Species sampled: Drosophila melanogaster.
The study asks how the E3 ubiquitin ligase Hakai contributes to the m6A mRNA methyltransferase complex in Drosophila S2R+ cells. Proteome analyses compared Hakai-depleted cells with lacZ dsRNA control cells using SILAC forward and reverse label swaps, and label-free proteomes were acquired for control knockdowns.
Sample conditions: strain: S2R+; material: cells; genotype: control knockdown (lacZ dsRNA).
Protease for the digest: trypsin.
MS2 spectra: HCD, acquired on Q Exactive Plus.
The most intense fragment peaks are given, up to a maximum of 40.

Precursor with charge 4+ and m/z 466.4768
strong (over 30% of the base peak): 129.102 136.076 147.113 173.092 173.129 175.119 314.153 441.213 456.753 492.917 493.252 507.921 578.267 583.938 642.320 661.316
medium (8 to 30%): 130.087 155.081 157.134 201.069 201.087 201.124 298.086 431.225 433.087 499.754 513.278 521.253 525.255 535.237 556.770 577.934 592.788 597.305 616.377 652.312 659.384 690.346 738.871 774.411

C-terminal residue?
K, that is, lysine.

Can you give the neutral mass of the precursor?
Result 1861.878 Da; calc: (m/z − 1.00728) × 4.

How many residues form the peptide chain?
The peptide has 15 residues.

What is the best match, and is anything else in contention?
LC(+125.05)SIHADHSDQIRDK [very high]

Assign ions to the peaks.
y1 147.113
y5 659.384
y6 774.411
y7++ 431.225
y8++ 499.754
y10++ 592.788
y11++ 661.316
y11+++ 441.213
y13+++ 507.921
y14+++ 583.938
y1-H2O 129.102
y1-NH3 130.087
y11-H2O++ 652.312
a2 314.153
DQIR internal 513.278

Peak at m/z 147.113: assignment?
The ion at m/z 147.113 is y1, corresponding to the last residue (K), charge 1+.

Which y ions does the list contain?
y1, y5, y6, y7, y8, y10, y11, y13 and y14.

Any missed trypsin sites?
Yes, 1; the enzyme did not cut after R13.

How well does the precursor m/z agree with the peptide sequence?
Theoretical m/z 466.4758; mass error +2.1 ppm.